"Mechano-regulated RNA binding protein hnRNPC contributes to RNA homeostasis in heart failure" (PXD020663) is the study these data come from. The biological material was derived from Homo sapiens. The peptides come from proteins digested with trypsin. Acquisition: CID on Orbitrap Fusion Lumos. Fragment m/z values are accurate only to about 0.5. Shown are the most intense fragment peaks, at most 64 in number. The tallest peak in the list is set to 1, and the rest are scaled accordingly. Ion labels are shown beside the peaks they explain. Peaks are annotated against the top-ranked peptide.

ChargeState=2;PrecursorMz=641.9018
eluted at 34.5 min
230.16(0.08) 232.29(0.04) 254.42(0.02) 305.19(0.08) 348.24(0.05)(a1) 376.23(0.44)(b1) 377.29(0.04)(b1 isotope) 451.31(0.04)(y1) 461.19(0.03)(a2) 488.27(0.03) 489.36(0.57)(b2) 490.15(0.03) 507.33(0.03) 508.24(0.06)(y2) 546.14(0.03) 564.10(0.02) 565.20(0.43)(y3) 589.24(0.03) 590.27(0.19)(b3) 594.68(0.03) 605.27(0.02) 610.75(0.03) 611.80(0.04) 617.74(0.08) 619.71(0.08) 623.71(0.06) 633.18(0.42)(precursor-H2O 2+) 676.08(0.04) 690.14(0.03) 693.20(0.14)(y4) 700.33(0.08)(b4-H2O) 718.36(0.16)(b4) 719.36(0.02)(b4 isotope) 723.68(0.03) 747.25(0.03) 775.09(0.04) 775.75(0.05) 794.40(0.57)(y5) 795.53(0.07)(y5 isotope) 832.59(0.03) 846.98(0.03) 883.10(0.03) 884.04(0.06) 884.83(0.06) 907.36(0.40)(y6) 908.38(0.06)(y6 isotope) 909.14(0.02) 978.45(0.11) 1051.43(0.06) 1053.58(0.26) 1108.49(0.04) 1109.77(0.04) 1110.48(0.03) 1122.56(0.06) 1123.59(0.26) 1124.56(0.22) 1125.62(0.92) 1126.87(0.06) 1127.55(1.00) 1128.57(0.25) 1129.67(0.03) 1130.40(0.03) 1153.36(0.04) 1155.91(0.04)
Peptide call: [TMTpro]-AITQGGK[TMTpro]
Confidence: 0.99
Also possible: none
Modified residues: a TMTpro tag on the N-terminus and a TMTpro tag on K7 | Calculated mass: 1281.7902 Da | Mass error: -0.9 ppm | Backbone bonds with an ion: 6 of 6 | Protein: Titin (TTN, Q8WZ42) | Residues: 33818-33824 | Organism: Homo sapiens | Order taken from the database: none